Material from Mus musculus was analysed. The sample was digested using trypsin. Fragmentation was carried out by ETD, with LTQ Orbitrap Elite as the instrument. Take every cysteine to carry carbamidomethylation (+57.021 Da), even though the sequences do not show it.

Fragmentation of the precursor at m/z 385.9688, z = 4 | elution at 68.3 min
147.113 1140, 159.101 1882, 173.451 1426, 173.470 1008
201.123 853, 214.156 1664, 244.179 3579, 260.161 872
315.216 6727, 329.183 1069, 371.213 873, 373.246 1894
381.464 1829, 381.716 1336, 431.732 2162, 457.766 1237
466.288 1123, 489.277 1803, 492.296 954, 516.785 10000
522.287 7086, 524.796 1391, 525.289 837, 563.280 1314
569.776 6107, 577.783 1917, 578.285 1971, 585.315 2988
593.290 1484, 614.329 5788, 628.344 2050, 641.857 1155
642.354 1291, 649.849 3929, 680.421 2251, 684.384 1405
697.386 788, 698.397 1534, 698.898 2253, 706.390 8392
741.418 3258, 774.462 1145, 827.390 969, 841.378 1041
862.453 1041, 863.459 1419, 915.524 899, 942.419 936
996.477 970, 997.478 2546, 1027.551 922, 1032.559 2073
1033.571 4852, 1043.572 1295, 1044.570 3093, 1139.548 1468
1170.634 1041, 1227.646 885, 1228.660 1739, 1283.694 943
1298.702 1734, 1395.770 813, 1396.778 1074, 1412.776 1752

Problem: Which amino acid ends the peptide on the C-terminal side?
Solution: K (lysine).

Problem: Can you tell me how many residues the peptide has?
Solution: Length: 14 residues.

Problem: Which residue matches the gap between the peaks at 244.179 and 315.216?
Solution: The spacing comes out at 71.037. That corresponds to alanine (A), residue mass 71.037.

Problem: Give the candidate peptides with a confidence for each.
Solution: ELLHAVHPESPALK
Estimated confidence: 0.99

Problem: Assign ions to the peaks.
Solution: y1+ +K (147.113) | y7+ (741.418) | z2+ +LK (244.179) | z3+ +A (315.216) | z6+ +ESP (628.344) | z8+ +HP (862.453) | z8++ (431.732) | z10+ +AV (1032.559) | z10++ (516.785) | z11++ +H (585.315) | z12++ +L (641.857) | z13++ +L (698.397) | c2+ +EL (260.161) | c3+ +L (373.246) | c8++ (457.766) | c9+ +E (1043.572) | c9++ (522.287) | c11+ +SP (1227.646) | c11++ (614.329) | c12++ +A (649.849) | c13++ +L (706.390) | z8+H+ (863.459) | z10+H+ (1033.571) | z11+H+ (1170.634) | z12++ M+1 (642.354) | z13++ M+1 (698.898)

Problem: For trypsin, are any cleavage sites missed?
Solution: It has none.

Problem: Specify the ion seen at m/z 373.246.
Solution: The ion at m/z 373.246 is c3+, corresponding to the first 3 residues (ELL), charge 1+.